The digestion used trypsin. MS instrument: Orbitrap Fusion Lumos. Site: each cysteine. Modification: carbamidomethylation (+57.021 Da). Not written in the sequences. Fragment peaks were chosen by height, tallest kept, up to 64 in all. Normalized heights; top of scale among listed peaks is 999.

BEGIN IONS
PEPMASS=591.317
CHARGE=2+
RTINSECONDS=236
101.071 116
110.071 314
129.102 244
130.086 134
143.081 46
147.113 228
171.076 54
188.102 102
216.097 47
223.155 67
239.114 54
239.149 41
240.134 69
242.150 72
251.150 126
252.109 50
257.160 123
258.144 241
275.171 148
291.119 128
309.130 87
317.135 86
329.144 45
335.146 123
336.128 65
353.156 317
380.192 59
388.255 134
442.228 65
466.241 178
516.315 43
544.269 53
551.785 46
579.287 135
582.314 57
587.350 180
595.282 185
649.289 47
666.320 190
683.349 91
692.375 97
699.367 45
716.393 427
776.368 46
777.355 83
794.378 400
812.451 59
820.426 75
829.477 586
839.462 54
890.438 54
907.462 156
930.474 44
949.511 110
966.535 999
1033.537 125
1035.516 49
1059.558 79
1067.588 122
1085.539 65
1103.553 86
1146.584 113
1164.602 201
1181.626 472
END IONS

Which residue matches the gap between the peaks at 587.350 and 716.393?
A gap of 129.043 fits glutamate (E), residue mass 129.043.

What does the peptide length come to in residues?
Number of residues: 10.

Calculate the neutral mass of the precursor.
Computed: 1180.619 Da. Method: (m/z − 1.00728) × 2.

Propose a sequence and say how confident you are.
NTHLEAQLQK
Confidence: firm, 99%
Other candidates: none found

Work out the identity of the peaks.
imm Q: 101.07
imm H: 110.07
y1-H2O+: 129.10
y1-NH3+: 130.09
y1+: 147.11
a2+: 188.10
b2+: 216.10
internal HL-CO: 223.16
internal TH: 239.11
internal QL: 242.15
internal HL: 251.15
y2-H2O+: 257.16
y2-NH3+: 258.14
y2+: 275.17
internal EAQ: 329.14
b3-H2O+: 335.15
b3-NH3+: 336.13
b3+: 353.16
internal HLE: 380.19
y3+: 388.26
internal LEAQ: 442.23
b4+: 466.24
y4+: 516.32
precursor-H2O++: 582.31
y5+: 587.35
b5+: 595.28
b6-NH3+: 649.29
b6+: 666.32
y6-NH3+: 699.37
y6+: 716.39
b7-H2O+: 776.37
b7-NH3+: 777.36
b7+: 794.38
y7-NH3+: 812.45
y7+: 829.48
b8-NH3+: 890.44
b8+: 907.46
y8-NH3+: 949.51
y8+: 966.54
b9+: 1035.52
y9+: 1067.59
precursor+: 1181.63

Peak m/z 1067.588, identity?
m/z: 1067.588 | Ion: y9+ | Description: the last 9 residues (THLEAQLQK), charge 1+

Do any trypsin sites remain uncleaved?
The peptide contains none.